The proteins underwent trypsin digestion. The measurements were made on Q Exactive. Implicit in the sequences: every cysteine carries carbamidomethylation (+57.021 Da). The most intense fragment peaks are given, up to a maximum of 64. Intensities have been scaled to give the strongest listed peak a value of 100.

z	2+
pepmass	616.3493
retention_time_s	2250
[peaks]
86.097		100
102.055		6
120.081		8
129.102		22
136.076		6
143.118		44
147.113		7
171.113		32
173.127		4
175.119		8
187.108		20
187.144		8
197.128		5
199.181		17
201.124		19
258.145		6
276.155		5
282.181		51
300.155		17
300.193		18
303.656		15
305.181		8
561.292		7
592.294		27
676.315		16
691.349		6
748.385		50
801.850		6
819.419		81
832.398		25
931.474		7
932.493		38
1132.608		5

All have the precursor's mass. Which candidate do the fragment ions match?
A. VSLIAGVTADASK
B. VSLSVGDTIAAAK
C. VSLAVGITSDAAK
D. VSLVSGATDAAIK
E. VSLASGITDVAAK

A; VSLIAGVTADASK. A count of matched b and y ions gives 10 for A, 5 for B, 6 for C, 5 for D and 5 for E.

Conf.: 0.99
Peak identities: 86.097 is imm L/I; 819.419 is y9; 282.181 is b3-H2O; 748.385 is y8; 932.493 is y10; 592.294 is y6; 129.102 is y1-H2O; 187.108 is b2; 201.124 is SL internal; 300.193 is b3; 305.181 is y3; 147.113 is y1; 691.349 is y7; 258.145 is GVT internal; 1132.608 is y12; 173.127 is SL-CO internal